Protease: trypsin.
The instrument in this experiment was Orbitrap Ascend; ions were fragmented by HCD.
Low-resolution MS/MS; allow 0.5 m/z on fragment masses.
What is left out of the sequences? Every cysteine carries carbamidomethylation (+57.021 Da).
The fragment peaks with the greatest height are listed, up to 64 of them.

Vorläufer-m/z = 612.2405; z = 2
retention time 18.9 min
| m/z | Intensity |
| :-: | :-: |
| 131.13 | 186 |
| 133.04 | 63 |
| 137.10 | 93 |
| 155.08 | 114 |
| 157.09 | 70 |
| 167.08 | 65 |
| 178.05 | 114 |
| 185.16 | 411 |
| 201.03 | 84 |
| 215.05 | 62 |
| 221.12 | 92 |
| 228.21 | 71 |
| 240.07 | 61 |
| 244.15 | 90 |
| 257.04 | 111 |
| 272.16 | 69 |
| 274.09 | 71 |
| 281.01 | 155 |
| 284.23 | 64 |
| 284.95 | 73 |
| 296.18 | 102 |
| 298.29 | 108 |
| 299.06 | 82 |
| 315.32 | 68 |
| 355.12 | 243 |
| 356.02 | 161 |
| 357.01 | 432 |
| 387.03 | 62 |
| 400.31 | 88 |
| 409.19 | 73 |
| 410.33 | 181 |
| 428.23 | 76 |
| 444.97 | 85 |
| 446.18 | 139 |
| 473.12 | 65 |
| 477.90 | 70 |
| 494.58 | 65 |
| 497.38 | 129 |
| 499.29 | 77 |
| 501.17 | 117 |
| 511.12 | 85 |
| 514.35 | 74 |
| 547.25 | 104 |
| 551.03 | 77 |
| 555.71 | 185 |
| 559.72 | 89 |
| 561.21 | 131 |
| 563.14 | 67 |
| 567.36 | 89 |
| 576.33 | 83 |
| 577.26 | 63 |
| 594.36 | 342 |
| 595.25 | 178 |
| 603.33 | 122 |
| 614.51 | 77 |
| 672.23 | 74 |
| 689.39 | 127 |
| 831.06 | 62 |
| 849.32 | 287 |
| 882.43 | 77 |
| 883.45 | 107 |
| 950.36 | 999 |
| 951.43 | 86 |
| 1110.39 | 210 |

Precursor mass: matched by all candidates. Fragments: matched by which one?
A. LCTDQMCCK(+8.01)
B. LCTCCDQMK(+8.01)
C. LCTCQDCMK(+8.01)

C: LCTCQDCMK(+8.01).

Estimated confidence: firm, 99%
Fragment annotation: 137.10 y1-18, 155.08 y1, 272.16 y4-18^2+, 274.09 b2, 357.01 b3-18, 428.23 y3-18, 446.18 y3, 555.71 y8^2+, 561.21 y4, 603.33 precursor-18^2+, 672.23 y5-17, 689.39 y5, 849.32 y6, 950.36 y7, 951.43 y7 isotope, 1110.39 y8